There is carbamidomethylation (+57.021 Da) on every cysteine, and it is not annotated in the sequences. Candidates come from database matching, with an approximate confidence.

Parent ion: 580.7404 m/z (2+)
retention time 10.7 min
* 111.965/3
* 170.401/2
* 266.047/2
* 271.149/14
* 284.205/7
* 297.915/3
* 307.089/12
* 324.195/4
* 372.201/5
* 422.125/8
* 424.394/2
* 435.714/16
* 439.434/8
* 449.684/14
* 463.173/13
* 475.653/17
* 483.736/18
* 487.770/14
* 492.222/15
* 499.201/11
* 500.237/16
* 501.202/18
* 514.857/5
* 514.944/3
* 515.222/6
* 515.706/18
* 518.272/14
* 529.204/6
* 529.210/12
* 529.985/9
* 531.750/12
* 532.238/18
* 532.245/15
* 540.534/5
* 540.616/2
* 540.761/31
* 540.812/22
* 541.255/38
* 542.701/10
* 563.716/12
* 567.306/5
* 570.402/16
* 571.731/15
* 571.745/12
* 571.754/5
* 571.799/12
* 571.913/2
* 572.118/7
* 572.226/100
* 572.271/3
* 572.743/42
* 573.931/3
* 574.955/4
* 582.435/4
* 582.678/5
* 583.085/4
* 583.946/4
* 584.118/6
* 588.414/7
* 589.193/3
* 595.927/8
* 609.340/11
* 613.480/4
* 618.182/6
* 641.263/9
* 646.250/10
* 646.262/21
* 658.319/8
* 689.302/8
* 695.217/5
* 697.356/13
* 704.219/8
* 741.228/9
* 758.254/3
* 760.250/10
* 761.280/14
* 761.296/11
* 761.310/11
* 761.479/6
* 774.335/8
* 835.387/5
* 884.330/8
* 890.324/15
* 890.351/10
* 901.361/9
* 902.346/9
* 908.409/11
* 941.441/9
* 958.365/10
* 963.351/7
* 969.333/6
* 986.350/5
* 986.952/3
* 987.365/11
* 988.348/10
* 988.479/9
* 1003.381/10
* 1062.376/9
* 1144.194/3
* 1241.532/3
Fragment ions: 271.15 b2+ | 372.20 a3+ | 515.22 b4+ | 531.75 parent-H3PO4++ | 571.73 parent-H2O++ | 572.23 parent-NH3++ | 646.26 y4+ | 741.23 b5-NH3+ | 758.25 b5+ | 761.28 y5+ | 890.32 y6+ | 958.37 a7+ | 969.33 b7-NH3+ | 986.35 b7+
Call: NREDY(+79.97)VER - 0.99
Monoisotopic mass: 1159.4659 Da
Mass error: +0.3 ppm
Matched intensity: 22%
Protein match: Ligand-dependent nuclear receptor corepressor-like protein (LCORL, Q8N3X6)
Protein positions: 264-271
Species: Homo sapiens
Residues the ladder does not order: N1-R2, V6-E7

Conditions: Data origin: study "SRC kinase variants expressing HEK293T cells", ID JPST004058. The sample originates from Homo sapiens. Sample conditions: strain: HEK293T; material: cell lysate; extract: TiO2 phosphopeptide enrichment. Digested with trypsin.